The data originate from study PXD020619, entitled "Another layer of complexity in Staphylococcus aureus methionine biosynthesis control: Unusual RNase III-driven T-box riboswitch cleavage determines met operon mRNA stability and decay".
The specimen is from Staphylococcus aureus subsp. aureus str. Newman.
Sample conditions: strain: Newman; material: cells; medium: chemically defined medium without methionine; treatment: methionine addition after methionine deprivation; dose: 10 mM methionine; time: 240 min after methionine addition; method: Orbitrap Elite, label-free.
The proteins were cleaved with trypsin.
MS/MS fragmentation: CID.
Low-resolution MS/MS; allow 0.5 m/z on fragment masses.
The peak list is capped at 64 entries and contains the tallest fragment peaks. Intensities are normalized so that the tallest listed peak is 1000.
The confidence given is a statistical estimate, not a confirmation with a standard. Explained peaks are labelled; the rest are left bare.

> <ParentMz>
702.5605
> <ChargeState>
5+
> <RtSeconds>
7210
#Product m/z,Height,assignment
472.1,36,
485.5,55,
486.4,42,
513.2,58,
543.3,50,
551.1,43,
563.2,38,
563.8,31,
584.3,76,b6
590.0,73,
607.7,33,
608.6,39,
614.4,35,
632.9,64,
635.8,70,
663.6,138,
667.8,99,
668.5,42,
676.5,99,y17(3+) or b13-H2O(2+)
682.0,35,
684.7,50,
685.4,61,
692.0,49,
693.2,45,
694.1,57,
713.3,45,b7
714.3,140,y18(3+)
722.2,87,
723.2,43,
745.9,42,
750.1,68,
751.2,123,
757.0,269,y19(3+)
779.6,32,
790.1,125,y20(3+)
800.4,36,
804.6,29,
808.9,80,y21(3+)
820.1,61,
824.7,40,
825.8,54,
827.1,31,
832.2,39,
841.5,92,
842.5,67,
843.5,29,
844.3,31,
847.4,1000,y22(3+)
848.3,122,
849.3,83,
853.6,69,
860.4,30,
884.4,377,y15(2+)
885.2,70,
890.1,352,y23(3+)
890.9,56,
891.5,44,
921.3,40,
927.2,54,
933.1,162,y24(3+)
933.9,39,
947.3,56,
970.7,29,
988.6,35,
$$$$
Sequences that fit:
#1 VDKGLAEEQN[Deamidated]GVQLMKPIDNLDNLLDRANER (confidence 0.75)
#2 VDKGLAEEQ[Deamidated]NGVQLMKPIDNLDNLLDRANER (confidence 0.05)
Localization is not certain.